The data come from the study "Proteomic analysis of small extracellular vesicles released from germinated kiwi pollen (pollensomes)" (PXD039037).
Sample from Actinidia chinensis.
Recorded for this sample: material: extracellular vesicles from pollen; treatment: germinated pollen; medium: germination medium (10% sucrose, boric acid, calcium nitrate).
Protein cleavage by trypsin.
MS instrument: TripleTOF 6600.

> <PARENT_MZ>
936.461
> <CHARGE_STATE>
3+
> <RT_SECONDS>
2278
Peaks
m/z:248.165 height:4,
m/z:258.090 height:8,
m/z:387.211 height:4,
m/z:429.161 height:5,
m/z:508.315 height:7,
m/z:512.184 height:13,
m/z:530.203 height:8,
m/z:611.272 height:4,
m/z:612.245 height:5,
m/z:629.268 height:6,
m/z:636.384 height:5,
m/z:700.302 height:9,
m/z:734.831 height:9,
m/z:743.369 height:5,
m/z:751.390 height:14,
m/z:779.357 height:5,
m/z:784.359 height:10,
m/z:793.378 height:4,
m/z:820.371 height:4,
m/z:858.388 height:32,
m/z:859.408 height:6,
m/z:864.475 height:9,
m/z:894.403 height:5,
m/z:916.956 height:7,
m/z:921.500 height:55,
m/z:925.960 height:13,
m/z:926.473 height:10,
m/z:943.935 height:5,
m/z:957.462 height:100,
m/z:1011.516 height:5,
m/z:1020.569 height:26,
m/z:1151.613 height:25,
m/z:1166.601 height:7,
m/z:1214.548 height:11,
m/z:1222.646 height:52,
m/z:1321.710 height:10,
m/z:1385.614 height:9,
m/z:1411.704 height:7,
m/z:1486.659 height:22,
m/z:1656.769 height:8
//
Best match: RQETVEDVPC[Carbamidomethyl]GNTVAMVGLDQFITK
Match probability: 99%
Modifications: carbamidomethylation on C10 | Cleavages seen: 15 of 24 | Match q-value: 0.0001 | Neutral mass: 2806.361 Da | Stretches of unproven order: R1-E6, P9-C10, G11-N12, F22-I23, T24-K25
Labelled peaks:
| m/z | ion |
|---|---|
| 248.165 | y2 |
| 508.315 | y4 |
| 636.384 | y5 |
| 751.390 | y6 |
| 864.475 | y7 |
| 921.500 | y8 |
| 1020.569 | y9 |
| 1151.613 | y10 |
| 1222.646 | y11 |
| 1321.710 | y12 |
| 925.960 | y17(2+) |
| 743.369 | b6 |
| 858.388 | b7 |
| 957.462 | b8 |
| 1214.548 | b10 |
| 1385.614 | b12 |
| 1486.659 | b13 |
| 793.378 | b14(2+) |
| 1656.769 | b15 |
| 894.403 | b16(2+) |
| 943.935 | b17(2+) |
| 916.956 | y17-H2O(2+) |
| 734.831 | b13-H2O(2+) |
| 784.359 | b14-H2O(2+) |
| 820.371 | b15-NH3(2+) |
| 258.090 | internal-PC[Carbamidomethyl] |
| 530.203 | internal-PC[Carbamidomethyl]GNT |
| 629.268 | internal-PC[Carbamidomethyl]GNTV |